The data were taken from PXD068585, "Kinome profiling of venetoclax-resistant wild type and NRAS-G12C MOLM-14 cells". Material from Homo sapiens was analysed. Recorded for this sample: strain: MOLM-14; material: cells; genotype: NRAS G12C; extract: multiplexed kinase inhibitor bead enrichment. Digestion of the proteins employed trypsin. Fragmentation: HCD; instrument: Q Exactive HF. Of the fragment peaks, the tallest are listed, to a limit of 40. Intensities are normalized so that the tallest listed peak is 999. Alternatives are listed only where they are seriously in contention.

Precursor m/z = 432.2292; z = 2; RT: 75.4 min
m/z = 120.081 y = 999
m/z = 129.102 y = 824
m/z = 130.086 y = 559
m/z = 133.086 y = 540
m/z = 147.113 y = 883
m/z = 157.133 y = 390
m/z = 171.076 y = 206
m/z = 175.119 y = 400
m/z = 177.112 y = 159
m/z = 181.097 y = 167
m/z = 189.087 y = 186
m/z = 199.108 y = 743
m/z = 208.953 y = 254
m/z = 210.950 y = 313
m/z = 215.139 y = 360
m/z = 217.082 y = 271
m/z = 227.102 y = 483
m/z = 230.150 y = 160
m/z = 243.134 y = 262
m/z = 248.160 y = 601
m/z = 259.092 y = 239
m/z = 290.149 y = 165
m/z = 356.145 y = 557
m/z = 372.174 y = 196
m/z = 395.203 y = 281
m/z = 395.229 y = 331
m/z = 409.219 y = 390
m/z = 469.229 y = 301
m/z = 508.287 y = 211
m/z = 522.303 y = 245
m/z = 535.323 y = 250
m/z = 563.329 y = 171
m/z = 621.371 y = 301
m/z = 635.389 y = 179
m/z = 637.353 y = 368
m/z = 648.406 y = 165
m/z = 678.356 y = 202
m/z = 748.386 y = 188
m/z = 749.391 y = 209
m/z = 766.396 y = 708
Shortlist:
1) PEELFTK (prob. 99%)
Calculated monoisotopic mass: 862.4436 Da | Cleavage: one end was not made by the enzyme
Marked peaks:
m/z 120.08: imm F
m/z 147.11: y1+
m/z 129.10: y1-H2O+
m/z 199.11: a2+
m/z 766.40: y6+
m/z 248.16: y2+
m/z 130.09: y1-NH3+
m/z 356.15: b3+
m/z 227.10: b2+
m/z 637.35: y5+
m/z 215.14: int EL-CO
m/z 395.23: y3+
m/z 469.23: b4+
m/z 243.13: int EL
m/z 259.09: int EE
m/z 372.17: int EEL
m/z 748.39: y6-H2O+
m/z 230.15: y2-H2O+